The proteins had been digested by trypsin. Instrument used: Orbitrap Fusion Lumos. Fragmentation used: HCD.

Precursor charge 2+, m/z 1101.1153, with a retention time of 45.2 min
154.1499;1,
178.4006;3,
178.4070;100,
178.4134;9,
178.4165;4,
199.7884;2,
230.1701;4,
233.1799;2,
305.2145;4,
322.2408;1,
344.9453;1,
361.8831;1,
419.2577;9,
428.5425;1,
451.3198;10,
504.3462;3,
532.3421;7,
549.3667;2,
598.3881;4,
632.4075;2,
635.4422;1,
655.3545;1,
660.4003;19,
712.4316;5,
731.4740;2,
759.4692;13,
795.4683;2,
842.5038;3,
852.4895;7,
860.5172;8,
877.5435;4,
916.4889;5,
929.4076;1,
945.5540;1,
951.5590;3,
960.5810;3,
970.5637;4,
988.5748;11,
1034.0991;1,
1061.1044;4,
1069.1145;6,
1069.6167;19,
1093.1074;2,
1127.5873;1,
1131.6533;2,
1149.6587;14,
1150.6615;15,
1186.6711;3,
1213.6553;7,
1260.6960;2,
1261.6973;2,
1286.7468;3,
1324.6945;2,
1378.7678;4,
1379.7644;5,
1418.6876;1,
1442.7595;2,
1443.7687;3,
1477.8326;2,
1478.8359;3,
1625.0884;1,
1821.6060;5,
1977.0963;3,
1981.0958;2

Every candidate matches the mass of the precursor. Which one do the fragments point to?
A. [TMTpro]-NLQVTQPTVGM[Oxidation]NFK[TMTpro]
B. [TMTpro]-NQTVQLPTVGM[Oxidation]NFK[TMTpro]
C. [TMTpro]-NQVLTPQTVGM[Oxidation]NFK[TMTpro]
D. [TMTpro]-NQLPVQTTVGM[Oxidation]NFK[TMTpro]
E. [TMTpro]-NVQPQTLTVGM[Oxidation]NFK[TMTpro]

Candidate A, [TMTpro]-NLQVTQPTVGM[Oxidation]NFK[TMTpro]. Matched b and y ions by option: 13 for A, 8 for B, 9 for C, 7 for D and 6 for E.

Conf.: very strong, 99%
Fragment annotation: 305.21 [tag ion] | 419.26 [b1] | 451.32 [y1] | 504.35 [a2] | 532.34 [b2] | 598.39 [y2] | 632.41 [a3] | 660.40 [b3] | 712.43 [y3] | 731.47 [a4] | 759.47 [b4] | 795.47 [y4-CH4SO] | 842.50 [b5-H2O] | 852.49 [y5-CH4SO] | 860.52 [b5] | 916.49 [y5] | 951.56 [y6-CH4SO] | 960.58 [a6] | 970.56 [b6-H2O] | 988.57 [b6] | 1069.11 [parent-CH4SO^2+] | 1149.66 [y8-CH4SO] | 1150.66 [y8-CH4SO 13C] | 1186.67 [b8] | 1213.66 [y8] | 1324.69 [y9-NH3] | 1378.77 [y10-CH4SO] | 1379.76 [y10-CH4SO 13C] | 1442.76 [y10] | 1443.77 [y10 13C] | 1477.83 [y11-CH4SO] | 1478.84 [y11-CH4SO 13C]